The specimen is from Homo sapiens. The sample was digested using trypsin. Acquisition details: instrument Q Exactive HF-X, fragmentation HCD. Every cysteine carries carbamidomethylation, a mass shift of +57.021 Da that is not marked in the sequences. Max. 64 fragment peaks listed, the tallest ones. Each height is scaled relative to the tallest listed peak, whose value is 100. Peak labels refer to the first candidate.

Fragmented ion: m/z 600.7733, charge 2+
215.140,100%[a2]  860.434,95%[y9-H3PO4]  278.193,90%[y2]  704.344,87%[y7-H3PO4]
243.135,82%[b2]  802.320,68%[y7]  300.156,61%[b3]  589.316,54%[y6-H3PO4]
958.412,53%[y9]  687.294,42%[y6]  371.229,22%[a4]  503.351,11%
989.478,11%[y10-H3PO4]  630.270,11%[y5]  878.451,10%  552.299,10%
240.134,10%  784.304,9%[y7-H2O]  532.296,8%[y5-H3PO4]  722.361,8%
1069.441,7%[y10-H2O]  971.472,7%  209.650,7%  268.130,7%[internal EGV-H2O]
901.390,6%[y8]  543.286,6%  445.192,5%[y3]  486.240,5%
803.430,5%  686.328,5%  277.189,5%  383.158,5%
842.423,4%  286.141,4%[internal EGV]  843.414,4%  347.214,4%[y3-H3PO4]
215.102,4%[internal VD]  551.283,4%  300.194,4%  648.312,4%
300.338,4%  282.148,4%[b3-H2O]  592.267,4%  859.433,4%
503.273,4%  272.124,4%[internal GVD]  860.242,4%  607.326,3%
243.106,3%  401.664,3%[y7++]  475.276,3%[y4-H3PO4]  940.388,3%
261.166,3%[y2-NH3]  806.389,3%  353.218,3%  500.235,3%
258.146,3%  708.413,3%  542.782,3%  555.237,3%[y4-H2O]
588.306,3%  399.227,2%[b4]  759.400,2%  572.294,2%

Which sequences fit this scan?
LEGVDGGQS(ph)PR(+6)
Probability: 0.99

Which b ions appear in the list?
b2, b3 and b4.

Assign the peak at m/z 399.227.
Peak m/z 399.227 -> b4: the first 4 residues (LEGV), charge 1+.

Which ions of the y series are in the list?
y2, y3, y5, y6, y7, y8 and y9.